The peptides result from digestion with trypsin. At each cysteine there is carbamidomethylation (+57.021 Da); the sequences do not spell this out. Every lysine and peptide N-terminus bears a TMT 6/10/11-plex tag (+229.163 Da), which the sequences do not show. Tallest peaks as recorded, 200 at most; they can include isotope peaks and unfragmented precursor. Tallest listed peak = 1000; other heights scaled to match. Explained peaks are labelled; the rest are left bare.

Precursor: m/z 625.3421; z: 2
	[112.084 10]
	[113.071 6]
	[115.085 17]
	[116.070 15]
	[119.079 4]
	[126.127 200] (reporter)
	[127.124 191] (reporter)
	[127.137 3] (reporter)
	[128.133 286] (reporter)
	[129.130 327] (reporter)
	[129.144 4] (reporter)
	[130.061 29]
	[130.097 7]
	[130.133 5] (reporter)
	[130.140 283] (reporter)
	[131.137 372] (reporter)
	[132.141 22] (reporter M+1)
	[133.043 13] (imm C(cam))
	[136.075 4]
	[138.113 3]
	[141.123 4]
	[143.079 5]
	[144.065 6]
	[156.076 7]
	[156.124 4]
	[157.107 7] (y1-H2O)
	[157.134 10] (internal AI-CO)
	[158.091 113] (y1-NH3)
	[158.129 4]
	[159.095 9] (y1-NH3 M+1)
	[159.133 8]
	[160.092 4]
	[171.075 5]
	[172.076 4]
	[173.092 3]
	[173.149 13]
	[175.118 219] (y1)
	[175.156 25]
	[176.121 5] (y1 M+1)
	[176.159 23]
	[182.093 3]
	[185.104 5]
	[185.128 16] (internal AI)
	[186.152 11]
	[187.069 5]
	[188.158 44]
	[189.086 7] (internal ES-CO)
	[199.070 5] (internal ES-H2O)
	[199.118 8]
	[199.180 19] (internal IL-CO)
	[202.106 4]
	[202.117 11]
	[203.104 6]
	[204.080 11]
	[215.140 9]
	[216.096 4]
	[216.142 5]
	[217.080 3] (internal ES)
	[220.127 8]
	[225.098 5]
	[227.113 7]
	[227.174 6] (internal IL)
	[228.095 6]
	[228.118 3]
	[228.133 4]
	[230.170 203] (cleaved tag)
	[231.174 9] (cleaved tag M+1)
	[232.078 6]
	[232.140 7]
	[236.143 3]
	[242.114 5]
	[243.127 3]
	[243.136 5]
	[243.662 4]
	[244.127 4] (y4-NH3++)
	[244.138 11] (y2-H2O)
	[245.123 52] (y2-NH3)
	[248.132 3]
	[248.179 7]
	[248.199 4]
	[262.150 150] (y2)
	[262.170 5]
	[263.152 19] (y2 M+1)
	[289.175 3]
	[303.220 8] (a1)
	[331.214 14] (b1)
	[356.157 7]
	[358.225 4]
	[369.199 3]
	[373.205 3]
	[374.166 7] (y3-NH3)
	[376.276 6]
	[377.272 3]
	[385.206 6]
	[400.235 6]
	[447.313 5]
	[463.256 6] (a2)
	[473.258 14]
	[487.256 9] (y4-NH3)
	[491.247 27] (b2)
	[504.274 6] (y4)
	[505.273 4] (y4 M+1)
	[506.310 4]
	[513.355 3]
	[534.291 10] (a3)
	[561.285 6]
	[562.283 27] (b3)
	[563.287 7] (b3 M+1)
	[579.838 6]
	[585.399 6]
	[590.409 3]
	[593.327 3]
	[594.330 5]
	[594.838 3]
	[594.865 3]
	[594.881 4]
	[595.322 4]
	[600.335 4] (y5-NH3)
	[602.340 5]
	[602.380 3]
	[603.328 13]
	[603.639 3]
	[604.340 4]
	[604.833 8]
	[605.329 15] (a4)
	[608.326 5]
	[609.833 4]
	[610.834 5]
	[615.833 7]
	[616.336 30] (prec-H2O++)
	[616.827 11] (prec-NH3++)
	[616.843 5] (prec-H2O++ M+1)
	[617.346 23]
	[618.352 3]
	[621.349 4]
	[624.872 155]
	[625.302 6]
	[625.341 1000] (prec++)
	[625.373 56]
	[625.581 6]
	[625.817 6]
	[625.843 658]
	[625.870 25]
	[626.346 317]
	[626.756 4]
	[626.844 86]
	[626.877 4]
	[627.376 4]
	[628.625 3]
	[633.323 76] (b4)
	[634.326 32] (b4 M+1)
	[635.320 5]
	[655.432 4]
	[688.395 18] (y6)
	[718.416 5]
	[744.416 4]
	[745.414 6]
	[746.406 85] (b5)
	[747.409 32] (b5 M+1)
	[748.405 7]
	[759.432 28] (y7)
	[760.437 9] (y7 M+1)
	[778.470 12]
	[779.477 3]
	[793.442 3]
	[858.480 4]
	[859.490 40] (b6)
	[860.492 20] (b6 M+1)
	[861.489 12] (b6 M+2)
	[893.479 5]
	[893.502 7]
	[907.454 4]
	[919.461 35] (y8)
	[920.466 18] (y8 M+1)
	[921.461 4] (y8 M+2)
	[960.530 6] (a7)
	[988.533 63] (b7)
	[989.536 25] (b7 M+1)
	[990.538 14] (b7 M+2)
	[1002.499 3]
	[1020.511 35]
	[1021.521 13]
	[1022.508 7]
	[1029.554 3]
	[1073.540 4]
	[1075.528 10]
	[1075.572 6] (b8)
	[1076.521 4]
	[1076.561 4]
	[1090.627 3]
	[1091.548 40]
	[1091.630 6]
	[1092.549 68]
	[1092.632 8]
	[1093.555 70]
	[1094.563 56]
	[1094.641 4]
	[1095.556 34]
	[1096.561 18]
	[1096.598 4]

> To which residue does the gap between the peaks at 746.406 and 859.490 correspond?
The match is leucine or isoleucine (L/I): gap 113.084, residue mass 113.084.

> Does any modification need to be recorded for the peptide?
None to report.

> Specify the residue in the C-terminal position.
Arginine [R].

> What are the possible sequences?
TCAAILESR 99%

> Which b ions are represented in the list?
b1, b2, b3, b4, b5, b6, b7 and b8.

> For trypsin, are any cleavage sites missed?
No, none.

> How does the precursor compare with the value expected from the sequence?
Theoretical m/z = 625.3422, thus error = -0.2 ppm.